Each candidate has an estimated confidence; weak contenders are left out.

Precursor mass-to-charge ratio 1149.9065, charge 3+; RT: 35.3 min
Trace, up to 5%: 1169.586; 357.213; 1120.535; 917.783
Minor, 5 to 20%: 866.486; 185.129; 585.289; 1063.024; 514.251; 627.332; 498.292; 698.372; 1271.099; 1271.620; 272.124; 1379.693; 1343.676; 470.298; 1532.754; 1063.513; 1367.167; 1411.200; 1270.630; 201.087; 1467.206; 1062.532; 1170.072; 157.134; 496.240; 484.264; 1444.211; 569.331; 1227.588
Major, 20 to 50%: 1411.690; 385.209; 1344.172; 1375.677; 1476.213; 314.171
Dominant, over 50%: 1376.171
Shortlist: {"LAEALEAPISDVDGMVIGGHSDTGM[Oxidation]VPLTAHATR": "tentative, 55%", "LAEALEAPISDVDGM[Oxidation]VIGGHSDTGMVPLTAHATR": "speculative, 35%"}
Organism: Cellulophaga lytica
Annotation, taking the likeliest candidate: y4 = 484.264 | y8 = 866.486 | y21++ = 1062.532 | y27++ = 1375.677 | y28++ = 1411.200 | b2 = 185.129 | b3 = 314.171 | b4 = 385.209 | b5 = 498.292 | b6 = 627.332 | b7 = 698.372 | y27-CH4SO++ = 1343.676 | y27-NH3++ = 1367.167 | y29-NH3++ = 1467.206 | a2 = 157.134 | a4 = 357.213 | a5 = 470.298 | AEA internal = 272.124 | y21++ iso1 = 1063.024 | y27-CH4SO++ iso1 = 1344.172

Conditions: Species listed for the study: Cellulophaga lytica and Pseudosulfitobacter pseudonitzschiae. Sample details: material: cells from agar colonies; medium: RMAR agar (1.2% agar). Proteins were cut into peptides with trypsin. Spectra were recorded on Orbitrap Exploris 480 using HCD fragmentation.